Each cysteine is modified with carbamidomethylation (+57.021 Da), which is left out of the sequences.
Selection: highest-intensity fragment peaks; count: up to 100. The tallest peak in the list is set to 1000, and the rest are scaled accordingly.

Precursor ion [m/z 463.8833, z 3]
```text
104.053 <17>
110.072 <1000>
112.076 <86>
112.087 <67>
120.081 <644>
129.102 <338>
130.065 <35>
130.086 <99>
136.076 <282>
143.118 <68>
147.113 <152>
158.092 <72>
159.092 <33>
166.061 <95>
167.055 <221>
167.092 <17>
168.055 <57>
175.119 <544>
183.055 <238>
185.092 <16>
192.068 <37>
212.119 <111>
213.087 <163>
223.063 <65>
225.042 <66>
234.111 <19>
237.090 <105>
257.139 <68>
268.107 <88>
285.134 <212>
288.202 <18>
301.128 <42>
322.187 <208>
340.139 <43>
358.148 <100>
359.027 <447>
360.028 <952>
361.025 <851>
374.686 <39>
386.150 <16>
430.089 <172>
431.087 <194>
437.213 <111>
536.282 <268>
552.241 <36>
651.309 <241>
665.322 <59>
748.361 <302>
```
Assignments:
mz,ion
110.072,imm(H)
120.081,imm(F)
175.119,y1
748.361,y6
136.076,imm(Y)
536.282,y4
651.309,y5
285.134,b2
213.087,int. PD
437.213,y3
358.148,int. HYG
158.092,y1-NH3
257.139,a2
112.087,imm(R-NH3)
301.128,int. HY
374.686,y6++
185.092,int. PD-CO
Interpretation: FHYGHPDVFDR
Est. probability: 99%
Runners-up: none close
Mods: none | Elemental formula: C65H84N18O17 | Theoretical neutral mass: 1388.6262 Da | Precursor error: +1.4 ppm | Observed mass: 1388.628 Da | Order not fixed by the main ion series: F1-H2, Y3-H5, F9-D10

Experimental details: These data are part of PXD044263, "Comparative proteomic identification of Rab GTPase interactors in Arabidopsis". Source species: Arabidopsis thaliana. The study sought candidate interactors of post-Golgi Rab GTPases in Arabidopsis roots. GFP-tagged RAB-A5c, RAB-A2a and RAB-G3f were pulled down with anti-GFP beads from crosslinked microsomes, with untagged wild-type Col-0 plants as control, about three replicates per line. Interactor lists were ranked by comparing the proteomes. Conditions of this sample: strain: Col-0; material: roots; treatment: naphthyl acetic acid; dose: 5 µM; time: 3 days after treatment (17 days growth); medium: 0.3x Murashige and Skoog, 1% sucrose, liquid; extract: anti-GFP co-immunoprecipitation of crosslinked microsomes. Digestion: trypsin. What were the spectra measured on? Q Exactive.